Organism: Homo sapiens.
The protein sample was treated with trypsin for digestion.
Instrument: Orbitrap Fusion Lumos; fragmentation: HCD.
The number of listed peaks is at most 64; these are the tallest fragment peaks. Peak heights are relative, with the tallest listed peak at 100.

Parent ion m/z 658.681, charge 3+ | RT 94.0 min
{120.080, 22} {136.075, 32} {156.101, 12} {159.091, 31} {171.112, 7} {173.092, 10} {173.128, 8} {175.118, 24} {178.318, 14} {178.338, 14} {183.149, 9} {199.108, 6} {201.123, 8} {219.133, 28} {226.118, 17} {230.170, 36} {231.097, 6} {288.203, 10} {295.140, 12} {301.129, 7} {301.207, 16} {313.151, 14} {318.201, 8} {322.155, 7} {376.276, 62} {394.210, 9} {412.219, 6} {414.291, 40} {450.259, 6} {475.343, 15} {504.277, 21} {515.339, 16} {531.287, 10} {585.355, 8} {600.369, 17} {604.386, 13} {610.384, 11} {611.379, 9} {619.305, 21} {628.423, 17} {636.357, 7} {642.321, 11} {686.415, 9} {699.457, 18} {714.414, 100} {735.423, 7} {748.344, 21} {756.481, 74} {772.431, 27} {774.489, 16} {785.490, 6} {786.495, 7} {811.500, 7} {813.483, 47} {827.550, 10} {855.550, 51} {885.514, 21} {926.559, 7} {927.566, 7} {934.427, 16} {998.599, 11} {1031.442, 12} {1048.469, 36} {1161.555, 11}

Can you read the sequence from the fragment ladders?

Precursor neutral mass is 1973.021 Da (m/z 658.681, charge state 3+).

From a start of water plus a proton (19.018), the y ions read from the C-terminal end:
y1 175.118: +156.100 = R
y 504.277: +329.159 = a gap that this step does not resolve
y 619.305: +115.028 = possibly D
y 748.344: +129.039 = E
y 934.427: +186.083 = W
y 1048.469: +114.042 = N
y 1161.555: +113.086 = L/I
From the last y ion to the intact peptide (MH+): 812.47 = a gap that this step does not resolve

Here is the b series, read from the N-terminus and starting from a proton (1.007):
b1 301.207: +300.200 = A with the terminal +229.16
b2 414.291: +113.084 = L/I
b3 600.369: +186.078 = W
b4 714.414: +114.045 = N
b5 813.483: +99.069 = V
b6 926.559: +113.076 = L/I

Reading, N- to C-terminus: (tmt)-ALWNVLNWE[115.028 Da][329.159 Da]R (unresolved stretches are given as masses). I and L are not distinguished.

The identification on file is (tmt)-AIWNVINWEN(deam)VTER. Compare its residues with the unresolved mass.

115.028 = N(deam) (calculated 115.027)
329.159 = VTE (calculated 329.159)
Whole peptide: calculated 1973.021 Da, measured 1973.021.

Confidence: 99%
Matched peaks: b4 714.41; b5 813.48; b2 414.29; y8 1048.47; tag ion 230.17; imm W 159.09; y1 175.12; y4 504.28; y6 748.34; y5 619.31; b3 600.37; y7 934.43; b1 301.21; y8-NH3 1031.44; y9 1161.56; a4 686.42; b6 isotope 927.57; b6 926.56; a5 785.49